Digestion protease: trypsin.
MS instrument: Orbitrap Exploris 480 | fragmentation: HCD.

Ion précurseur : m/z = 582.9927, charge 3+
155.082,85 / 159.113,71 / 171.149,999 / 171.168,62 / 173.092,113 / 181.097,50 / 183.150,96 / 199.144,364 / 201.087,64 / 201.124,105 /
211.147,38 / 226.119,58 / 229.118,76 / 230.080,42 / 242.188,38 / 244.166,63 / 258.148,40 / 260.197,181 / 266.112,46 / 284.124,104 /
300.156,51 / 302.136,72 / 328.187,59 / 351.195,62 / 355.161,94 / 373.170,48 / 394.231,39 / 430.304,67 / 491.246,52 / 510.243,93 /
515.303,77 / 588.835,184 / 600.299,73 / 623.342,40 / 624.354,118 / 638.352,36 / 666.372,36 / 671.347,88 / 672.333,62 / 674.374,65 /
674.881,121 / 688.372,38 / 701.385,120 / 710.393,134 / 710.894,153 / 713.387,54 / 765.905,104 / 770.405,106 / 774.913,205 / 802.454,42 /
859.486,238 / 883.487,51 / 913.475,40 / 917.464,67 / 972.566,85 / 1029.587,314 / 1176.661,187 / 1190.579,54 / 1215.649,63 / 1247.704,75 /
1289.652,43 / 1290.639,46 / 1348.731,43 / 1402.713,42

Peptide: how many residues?
Its length is 17 residues.

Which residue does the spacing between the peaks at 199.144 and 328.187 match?
Peak-to-peak difference 129.043; matches glutamate (E), residue mass 129.043.

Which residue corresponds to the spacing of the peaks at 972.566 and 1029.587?
Subtraction gives 57.021, which matches the residue mass of glycine (G) (57.021).

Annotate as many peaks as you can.
| m/z | ion |
|---|---|
| 260.20 | y_2 +LK |
| 430.30 | y_4 +AV |
| 674.37 | y_6 +ED |
| 802.45 | y_7 +K |
| 859.49 | y_8 +G |
| 972.57 | y_9 +L |
| 1029.59 | y_10 +G |
| 515.30 | y_10^2 |
| 1176.66 | y_11 +F |
| 588.84 | y_11^2 |
| 1247.70 | y_12 +A |
| 624.35 | y_12^2 |
| 1348.73 | y_13 +T |
| 674.88 | y_13^2 |
| 710.39 | y_14^2 +A |
| 774.91 | y_15^2 +E |
| 199.14 | b_2 +VV |
| 328.19 | b_3 +E |
| 242.19 | y_2-18 |
| 666.37 | y_13-17^2 |
| 701.39 | y_14-18^2 |
| 765.91 | y_15-18^2 |
| 171.15 | a_2 |
| 155.08 | int(AT-18) |
| 173.09 | int(AT) |
| 201.09 | int(EA) |
| 201.12 | int(VE-28) |
| 229.12 | int(VE) |
| 284.12 | int(EAT-18) |
| 300.16 | int(VEA) |
| 302.14 | int(EAT) |
| 355.16 | int(KED-18) |
| 373.17 | int(KED) |
| 710.89 | y_14^2 iso1 |

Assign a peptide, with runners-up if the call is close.
1. VVEATAFGLGKEDAVLK	99%

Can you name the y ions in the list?
y2, y4, y6, y7, y8, y9, y10, y11, y12, y13, y14 and y15.

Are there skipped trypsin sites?
Yes: after K11 (1 in all).